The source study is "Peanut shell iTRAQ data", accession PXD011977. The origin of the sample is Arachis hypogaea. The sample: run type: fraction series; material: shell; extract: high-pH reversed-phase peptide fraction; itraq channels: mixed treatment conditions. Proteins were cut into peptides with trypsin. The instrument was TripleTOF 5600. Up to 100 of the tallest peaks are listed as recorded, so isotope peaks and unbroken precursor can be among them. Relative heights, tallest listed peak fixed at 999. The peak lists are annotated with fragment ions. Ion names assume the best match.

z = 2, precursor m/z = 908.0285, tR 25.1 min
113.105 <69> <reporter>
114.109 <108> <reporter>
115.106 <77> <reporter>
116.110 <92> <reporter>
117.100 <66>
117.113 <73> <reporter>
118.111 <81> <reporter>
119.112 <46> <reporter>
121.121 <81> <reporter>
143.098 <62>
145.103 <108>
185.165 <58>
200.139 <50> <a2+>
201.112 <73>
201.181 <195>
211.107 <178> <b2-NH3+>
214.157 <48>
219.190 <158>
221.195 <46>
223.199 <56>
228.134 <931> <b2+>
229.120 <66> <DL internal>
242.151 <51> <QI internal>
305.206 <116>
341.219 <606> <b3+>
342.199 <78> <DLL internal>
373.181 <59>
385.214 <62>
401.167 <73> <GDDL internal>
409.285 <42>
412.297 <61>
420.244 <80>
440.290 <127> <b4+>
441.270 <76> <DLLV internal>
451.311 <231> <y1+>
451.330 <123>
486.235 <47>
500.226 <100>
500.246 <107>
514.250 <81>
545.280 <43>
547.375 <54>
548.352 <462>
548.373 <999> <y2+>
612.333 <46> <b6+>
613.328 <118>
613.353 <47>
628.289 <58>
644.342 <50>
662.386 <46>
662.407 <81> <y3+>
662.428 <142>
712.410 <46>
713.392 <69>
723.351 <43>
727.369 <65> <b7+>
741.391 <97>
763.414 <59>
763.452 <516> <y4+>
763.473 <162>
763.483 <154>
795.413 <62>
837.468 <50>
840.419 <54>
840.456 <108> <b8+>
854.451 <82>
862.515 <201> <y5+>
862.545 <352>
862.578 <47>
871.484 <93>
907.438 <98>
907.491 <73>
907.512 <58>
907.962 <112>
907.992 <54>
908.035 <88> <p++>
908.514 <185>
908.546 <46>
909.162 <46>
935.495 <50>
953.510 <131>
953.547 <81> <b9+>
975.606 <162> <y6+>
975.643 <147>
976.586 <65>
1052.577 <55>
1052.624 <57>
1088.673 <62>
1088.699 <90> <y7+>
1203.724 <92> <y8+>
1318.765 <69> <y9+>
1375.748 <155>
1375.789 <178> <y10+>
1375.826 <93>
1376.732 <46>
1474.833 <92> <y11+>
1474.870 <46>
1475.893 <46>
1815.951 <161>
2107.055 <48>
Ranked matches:
1) VQIVGDDLLVTNPK(itraq8): high, 99%
PTMs: an iTRAQ 8-plex tag on K14; Elemental formula: C74[13C]7H139N20[15N]O25; Calculated mass: 1814.0456 Da; Precursor mass error: -1.7 ppm; Matched intensity: 50%; Stretches of unproven order: V1-Q2